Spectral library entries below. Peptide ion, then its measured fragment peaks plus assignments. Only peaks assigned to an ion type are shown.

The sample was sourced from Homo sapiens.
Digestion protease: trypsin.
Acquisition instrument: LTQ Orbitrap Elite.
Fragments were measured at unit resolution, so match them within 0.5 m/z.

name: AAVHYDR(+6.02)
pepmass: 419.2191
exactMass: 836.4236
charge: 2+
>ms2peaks
mz=143.2 int=4 b2; mz=164.0 int=3 y1-NH3; mz=181.0 int=14 y1; mz=224.1 int=4 b3-H2O; mz=242.1 int=5 b3; mz=296.1 int=6 y2; mz=298.6 int=83 y4++; mz=348.2 int=99 y5++;
mz=383.6 int=31 y6++; mz=409.8 int=100 prec-H2O++; mz=459.2 int=50 y3; mz=542.2 int=23 b5; mz=596.3 int=55 y4; mz=597.3 int=20 y4 iso1; mz=657.3 int=11 b6; mz=658.4 int=5 b6 iso1;
mz=695.3 int=17 y5; mz=696.3 int=5 y5 iso1
Est. probability: 99%

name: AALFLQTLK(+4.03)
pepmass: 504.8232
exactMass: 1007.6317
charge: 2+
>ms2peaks
mz=151.1 int=3 y1; mz=228.1 int=8 a3; mz=246.1 int=2 y2-H2O; mz=256.1 int=16 b3; mz=264.1 int=4 y2; mz=365.2 int=14 y3; mz=375.2 int=14 a4; mz=403.2 int=18 b4;
mz=433.7 int=100 y7++; mz=493.3 int=27 y4; mz=495.9 int=68 prec-H2O++; mz=516.3 int=13 b5; mz=606.4 int=48 y5; mz=644.4 int=11 b6; mz=745.5 int=7 b7; mz=753.5 int=75 y6;
mz=840.5 int=5 b8-H2O; mz=858.5 int=12 b8; mz=866.6 int=36 y7
Est. probability: 99%